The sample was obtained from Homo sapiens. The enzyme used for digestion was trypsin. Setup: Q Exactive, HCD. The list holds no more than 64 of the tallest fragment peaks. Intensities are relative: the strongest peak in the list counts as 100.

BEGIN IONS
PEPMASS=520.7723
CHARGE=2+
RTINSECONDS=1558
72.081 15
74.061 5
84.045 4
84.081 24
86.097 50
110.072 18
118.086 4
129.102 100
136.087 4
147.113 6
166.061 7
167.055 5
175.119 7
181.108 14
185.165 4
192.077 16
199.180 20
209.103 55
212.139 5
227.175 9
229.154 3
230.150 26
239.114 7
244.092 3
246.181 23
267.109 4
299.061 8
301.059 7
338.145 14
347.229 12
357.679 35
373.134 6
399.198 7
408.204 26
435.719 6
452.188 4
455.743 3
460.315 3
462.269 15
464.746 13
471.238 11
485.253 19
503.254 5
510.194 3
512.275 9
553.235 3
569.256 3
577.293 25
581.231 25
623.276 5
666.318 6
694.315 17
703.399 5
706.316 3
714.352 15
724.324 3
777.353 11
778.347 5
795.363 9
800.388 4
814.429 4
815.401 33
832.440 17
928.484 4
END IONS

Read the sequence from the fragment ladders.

The precursor at m/z 520.7723 with charge 2+ has a neutral mass of 1039.530 Da.

With water plus a proton (19.018) as the starting point, the y ladder from the C-terminus reads:
y1 118.086: +99.068 = V
y2 246.181: +128.095 = K
y3 347.229: +101.048 = T
y4 460.315: +113.086 = L/I
y6 703.399: +243.084 = a mass that would fit D + Q, or E + N, or G + W
y7 832.440: +129.041 = E
Remainder from the last y ion to MH+: 208.10 = a mass that would fit A + H

Start at 1.007 (a proton) and follow the b series from the N-terminus:
b2 209.103: +208.096 = a mass that would fit A + H
b3 338.145: +129.042 = E
b4 452.188: +114.043 = N
b5 581.231: +129.043 = E
b6 694.315: +113.084 = L/I
b7 795.363: +101.048 = T
MH+ less water exceeds the last b ion by 227.16, corresponding to a mass that would fit K + V

So far the sequence reads (208.096 Da)ENELTKV, with masses in place of the unread parts. Each L may be isoleucine.

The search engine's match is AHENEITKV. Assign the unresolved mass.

Gap 208.096 -> AH (208.096)
The whole peptide comes to 1039.530 Da, against 1039.530 measured.

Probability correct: 99%
Peak annotations: 118.086 [y1], 246.181 [y2], 347.229 [y3], 460.315 [y4], 703.399 [y6], 832.440 [y7], 485.253 [y8 2+], 209.103 [b2], 338.145 [b3], 452.188 [b4], 581.231 [b5], 694.315 [b6], 795.363 [b7], 229.154 [y2-NH3], 814.429 [y7-H2O], 777.353 [b7-H2O], 181.108 [a2], 553.235 [a5], 666.318 [a6], 212.139 [internal TK-H2O], 230.150 [internal TK], 239.114 [internal HE-CO], 244.092 [internal EN], 267.109 [internal HE], 373.134 [internal ENE], 510.194 [internal HENE], 72.081 [imm V], 74.061 [imm T], 84.045 [imm E-H2O], 84.081 [imm K-NH3], 86.097 [imm L/I], 110.072 [imm H]